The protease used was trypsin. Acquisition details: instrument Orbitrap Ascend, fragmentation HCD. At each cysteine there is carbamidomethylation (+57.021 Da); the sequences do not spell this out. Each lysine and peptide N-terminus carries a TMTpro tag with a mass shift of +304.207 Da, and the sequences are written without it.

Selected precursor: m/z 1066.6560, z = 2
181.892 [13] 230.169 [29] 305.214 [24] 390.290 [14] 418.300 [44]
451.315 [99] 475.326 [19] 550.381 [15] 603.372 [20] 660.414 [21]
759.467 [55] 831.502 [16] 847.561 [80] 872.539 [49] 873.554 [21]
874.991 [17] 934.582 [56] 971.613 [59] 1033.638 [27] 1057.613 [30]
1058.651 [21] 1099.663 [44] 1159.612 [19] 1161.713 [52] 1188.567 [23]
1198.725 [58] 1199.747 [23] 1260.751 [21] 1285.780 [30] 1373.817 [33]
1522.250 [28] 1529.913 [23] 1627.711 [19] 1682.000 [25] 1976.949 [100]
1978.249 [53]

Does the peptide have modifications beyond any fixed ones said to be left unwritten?
None.

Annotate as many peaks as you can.
tag ion = 305.214 | b1 = 418.300 | y1 = 451.315 | b2 = 475.326 | y2 = 550.381 | b3 = 603.372 | b5 = 759.467 | y5 = 847.561 | b6 = 872.539 | y6 = 934.582 | b7 = 971.613 | y7 = 1033.638 | b8 = 1099.663 | y8 = 1161.713 | b9 = 1198.725 | y9 = 1260.751 | b10 = 1285.780 | b14 = 1682.000

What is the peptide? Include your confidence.
LGQGVLVQVSPSLVK
Conf.: 0.99